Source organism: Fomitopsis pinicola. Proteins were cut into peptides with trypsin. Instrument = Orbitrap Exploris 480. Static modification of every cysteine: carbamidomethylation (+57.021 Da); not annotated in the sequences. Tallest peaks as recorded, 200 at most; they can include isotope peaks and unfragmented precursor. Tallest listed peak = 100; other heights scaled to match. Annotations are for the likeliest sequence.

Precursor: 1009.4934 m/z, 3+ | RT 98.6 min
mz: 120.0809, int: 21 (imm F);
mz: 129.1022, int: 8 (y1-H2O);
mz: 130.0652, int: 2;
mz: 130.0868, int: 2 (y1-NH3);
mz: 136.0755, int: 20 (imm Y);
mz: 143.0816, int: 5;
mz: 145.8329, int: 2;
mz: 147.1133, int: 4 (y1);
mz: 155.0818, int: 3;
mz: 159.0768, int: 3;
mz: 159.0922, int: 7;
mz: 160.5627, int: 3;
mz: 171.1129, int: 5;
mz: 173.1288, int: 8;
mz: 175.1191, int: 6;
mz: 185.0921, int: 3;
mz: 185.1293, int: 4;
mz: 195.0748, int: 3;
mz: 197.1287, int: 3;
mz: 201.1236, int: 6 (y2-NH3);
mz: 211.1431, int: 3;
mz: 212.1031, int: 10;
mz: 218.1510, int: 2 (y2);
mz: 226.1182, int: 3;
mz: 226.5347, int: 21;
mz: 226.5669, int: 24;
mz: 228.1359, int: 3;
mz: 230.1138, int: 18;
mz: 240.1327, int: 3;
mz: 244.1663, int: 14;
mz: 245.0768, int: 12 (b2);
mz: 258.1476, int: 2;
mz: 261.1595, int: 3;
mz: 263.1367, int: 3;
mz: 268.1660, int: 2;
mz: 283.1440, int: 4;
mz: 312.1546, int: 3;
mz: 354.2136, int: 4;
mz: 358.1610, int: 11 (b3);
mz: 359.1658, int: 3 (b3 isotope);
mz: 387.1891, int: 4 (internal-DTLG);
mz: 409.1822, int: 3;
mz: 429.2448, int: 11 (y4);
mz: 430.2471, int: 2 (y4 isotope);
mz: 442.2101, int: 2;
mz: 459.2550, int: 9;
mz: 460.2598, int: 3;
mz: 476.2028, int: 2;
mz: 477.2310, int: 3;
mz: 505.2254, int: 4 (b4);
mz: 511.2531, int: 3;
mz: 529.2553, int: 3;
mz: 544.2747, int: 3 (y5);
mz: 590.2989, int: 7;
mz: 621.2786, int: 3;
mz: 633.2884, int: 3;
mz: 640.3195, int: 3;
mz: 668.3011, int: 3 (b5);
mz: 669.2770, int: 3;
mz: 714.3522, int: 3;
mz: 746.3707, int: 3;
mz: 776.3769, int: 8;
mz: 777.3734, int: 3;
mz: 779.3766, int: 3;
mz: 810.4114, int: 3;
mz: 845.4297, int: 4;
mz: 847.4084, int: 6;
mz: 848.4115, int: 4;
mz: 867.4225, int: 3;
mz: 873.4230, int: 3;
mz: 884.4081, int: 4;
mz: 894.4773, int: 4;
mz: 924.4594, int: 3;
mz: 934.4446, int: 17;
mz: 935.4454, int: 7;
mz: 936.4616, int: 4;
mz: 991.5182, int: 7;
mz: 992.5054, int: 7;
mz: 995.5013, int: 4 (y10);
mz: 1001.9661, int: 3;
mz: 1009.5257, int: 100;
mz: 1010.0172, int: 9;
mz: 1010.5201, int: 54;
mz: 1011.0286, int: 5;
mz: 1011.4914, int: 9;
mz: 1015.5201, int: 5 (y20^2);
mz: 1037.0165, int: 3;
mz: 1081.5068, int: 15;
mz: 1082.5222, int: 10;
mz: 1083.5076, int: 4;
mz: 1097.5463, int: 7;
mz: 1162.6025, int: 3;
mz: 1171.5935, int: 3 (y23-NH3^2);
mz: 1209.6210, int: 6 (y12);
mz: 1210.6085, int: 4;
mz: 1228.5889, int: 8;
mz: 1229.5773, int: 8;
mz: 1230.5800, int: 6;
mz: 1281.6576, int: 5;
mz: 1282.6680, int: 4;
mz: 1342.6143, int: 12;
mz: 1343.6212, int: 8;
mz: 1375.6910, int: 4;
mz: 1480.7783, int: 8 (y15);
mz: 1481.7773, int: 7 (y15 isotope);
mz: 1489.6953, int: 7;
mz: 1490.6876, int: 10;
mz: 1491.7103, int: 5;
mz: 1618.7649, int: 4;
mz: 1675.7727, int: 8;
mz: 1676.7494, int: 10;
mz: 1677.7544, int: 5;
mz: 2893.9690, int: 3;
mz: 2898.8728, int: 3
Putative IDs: {"EDIFYDTLGTDYISLALTTAHAADPNAK": "90%"}
Molecular formula: C135H204N32O47; Monoisotopic mass: 3025.4557 Da; Error: +0.9 ppm; Explained intensity: 18%; Bond coverage: 12 of 27